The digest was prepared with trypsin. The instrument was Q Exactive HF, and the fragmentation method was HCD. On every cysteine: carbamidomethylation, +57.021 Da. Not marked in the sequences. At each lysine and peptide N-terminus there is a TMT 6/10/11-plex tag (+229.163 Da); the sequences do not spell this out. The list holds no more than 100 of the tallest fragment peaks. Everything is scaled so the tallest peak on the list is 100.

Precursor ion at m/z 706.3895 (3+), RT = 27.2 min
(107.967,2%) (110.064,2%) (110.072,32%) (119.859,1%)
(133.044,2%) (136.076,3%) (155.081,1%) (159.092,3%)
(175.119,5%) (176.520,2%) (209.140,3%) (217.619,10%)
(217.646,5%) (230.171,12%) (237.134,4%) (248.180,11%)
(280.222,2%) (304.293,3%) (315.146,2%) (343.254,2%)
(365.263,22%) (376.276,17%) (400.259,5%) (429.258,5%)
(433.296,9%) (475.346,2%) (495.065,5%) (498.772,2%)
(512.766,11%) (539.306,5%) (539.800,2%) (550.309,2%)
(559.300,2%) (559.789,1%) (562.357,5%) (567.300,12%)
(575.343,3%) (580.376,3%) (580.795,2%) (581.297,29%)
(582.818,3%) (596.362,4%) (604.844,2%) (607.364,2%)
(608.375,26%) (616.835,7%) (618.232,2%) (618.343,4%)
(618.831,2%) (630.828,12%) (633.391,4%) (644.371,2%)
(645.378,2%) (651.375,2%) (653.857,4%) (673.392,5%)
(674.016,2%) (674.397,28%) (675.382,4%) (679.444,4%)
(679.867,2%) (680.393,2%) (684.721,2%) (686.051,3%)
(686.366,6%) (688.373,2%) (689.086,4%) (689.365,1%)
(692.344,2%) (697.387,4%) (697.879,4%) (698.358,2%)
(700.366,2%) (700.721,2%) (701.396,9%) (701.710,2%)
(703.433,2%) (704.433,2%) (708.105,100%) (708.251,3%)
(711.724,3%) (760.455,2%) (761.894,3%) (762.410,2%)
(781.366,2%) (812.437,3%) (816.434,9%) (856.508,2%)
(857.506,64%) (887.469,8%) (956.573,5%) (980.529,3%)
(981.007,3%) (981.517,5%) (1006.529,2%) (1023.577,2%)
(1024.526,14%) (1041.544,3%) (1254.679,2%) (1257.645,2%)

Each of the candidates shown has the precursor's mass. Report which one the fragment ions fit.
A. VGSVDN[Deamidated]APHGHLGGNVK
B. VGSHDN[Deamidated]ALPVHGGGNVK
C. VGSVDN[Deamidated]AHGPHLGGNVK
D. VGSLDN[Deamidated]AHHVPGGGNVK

(D)

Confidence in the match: very high, 99%
Matched peaks: {"y1 +K": 376.276, "y2 +V": 475.346, "y5 +GGN": 703.433, "y6 +G": 760.455, "y7 +P": 857.506, "y7(2+)": 429.258, "y8 +V": 956.573, "y11(2+) +AHH": 651.375, "b5": 701.396, "b6 +N[Deamidated]": 816.434, "b7 +A": 887.469, "b8 +H": 1024.526, "b8(2+)": 512.766, "b9(2+) +H": 581.297, "b10(2+) +V": 630.828, "y12-17(2+)": 700.366, "b8-18": 1006.529, "prec-17(3+)": 700.721, "Imm-H": 110.072, "intact tag": 230.171}